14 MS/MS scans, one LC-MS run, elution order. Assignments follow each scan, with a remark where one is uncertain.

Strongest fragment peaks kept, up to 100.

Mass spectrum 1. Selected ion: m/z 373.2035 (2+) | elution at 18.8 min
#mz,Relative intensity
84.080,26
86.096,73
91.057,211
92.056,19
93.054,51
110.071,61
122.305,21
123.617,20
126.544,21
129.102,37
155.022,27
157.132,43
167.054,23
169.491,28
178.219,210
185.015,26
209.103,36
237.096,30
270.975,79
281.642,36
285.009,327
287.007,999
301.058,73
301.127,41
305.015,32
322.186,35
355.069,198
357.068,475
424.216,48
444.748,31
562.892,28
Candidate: none found

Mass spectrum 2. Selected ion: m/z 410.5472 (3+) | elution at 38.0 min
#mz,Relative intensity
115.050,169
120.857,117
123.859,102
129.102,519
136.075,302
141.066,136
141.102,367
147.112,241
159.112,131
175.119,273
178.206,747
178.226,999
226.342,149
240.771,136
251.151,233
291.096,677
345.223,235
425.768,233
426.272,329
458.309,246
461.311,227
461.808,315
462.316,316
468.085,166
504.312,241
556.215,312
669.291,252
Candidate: none found

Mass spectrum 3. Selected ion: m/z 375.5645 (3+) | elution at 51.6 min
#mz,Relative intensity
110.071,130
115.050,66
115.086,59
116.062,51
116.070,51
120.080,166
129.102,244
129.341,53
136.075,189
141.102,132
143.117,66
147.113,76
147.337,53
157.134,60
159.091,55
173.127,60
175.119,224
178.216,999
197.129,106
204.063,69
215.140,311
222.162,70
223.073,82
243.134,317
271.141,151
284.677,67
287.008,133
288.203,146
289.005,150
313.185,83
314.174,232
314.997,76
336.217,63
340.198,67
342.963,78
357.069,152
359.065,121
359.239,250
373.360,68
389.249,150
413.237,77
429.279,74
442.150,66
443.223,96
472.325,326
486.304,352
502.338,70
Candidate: AK[GG]EPILALR, likely, 75%
Ions assigned: 175.119 y1, 288.203 y2, 359.239 y3, 443.223 b3, 472.325 y4

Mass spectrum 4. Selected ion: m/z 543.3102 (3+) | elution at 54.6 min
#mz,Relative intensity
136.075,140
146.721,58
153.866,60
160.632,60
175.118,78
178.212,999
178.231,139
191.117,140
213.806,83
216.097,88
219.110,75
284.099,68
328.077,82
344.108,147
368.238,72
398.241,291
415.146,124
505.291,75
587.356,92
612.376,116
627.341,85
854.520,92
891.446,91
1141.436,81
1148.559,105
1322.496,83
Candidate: KGEAAAVFK[GG]TLPGPK, likely, 80% / K[GG]GEAAAVFKTLPGPK, long shot, 5%
Protein match: BBSome complex member BBS7 (BBS7, Q8IWZ6)
Ions assigned under the best match: 398.241 y4, 612.376 y6, 627.341 b7, 854.520 y7

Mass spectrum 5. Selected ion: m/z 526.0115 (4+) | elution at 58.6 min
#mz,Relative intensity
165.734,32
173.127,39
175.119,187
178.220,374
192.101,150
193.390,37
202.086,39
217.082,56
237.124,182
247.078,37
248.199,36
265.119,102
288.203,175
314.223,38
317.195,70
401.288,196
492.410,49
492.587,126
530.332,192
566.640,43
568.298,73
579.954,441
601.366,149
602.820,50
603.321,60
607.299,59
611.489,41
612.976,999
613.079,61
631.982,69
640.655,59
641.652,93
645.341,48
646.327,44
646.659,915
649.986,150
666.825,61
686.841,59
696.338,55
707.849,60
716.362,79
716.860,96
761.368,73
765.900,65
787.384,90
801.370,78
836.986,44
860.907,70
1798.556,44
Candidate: no confident match

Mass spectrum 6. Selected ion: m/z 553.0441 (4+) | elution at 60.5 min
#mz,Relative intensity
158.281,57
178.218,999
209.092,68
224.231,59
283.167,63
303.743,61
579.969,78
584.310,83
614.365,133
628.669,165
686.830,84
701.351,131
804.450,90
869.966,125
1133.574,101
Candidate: none found

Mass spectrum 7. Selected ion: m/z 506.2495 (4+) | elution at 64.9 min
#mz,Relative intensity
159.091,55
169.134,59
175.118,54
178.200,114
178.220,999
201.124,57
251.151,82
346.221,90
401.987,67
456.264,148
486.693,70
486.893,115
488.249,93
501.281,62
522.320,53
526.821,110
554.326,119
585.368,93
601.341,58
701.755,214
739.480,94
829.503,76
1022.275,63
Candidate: unidentified

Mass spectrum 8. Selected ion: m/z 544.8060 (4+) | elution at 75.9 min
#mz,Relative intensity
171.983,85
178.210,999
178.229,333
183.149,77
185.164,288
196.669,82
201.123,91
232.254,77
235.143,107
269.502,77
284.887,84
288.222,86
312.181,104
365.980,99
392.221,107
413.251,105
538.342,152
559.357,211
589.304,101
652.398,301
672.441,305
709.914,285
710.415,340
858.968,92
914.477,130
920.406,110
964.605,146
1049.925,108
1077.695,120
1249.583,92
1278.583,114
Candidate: YVDTPFGKPSDALILGK[GG]IK, toss-up, 55% / YVDTPFGKPSDALILGKIK[GG], long shot, 5%
Ions assigned under the best match: 235.143 a2, 559.357 y4, 672.441 y5, 1278.583 b12

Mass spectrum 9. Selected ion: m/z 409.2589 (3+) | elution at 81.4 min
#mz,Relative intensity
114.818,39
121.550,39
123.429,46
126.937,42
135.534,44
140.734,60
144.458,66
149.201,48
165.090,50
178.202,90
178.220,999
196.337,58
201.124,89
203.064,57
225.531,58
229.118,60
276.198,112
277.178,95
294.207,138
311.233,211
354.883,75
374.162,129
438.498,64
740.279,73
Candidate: none found

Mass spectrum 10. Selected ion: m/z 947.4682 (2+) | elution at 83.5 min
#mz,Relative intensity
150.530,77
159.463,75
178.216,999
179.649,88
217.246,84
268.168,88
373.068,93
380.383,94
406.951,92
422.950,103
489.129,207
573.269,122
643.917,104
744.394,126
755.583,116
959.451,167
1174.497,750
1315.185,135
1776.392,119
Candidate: unidentified

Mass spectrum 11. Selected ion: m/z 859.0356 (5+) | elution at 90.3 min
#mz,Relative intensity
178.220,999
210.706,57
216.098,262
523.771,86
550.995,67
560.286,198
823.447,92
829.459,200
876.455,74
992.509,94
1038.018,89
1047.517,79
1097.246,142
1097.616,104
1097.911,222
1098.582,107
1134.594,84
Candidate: unassigned

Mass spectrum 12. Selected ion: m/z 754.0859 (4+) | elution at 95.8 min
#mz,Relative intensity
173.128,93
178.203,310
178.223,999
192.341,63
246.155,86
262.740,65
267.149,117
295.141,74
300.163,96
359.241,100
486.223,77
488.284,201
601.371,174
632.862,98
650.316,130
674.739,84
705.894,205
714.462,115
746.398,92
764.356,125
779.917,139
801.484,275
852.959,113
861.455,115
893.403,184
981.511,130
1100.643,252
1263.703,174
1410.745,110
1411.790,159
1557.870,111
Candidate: unidentified

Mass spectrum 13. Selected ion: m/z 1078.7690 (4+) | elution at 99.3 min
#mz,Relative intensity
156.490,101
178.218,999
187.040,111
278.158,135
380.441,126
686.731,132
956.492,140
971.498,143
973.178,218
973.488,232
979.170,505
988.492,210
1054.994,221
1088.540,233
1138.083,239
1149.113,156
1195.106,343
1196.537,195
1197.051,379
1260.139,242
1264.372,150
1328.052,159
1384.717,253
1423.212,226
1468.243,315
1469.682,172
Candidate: not identified

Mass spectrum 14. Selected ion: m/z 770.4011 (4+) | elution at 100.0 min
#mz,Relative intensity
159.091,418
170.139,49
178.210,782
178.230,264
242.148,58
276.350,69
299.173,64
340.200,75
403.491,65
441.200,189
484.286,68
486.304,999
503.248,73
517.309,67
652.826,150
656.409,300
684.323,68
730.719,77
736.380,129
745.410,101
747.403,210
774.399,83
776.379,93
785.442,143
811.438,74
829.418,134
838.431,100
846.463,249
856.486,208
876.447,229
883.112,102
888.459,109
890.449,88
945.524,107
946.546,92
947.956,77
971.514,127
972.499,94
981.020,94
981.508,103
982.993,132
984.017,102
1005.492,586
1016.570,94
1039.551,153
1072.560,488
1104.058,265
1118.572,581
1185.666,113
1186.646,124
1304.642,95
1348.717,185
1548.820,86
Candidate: YVNLM[Oxidation]EQRAK[GG]QLAALTLEDEEEVKK, toss-up, 45%
Ions assigned: 486.304 y4-NH3, 503.248 y8^2+, 785.442 y14-H2O^2+, 829.418 b13-H2O^2+, 838.431 b13^2+, 876.447 y7, 972.499 y24^3+, 981.020 b16^2+, 1005.492 y8, 1118.572 y9

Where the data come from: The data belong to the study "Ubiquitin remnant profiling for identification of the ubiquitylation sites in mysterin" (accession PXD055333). Sample: Homo sapiens. The sample: strain: HEK293T; material: cells; genotype: mysterin RING finger mutant (H4014N) overexpression; extract: K-ε-GG ubiquitin remnant peptide enrichment. Protease for the digest: trypsin. Acquired on Orbitrap Fusion Lumos with HCD.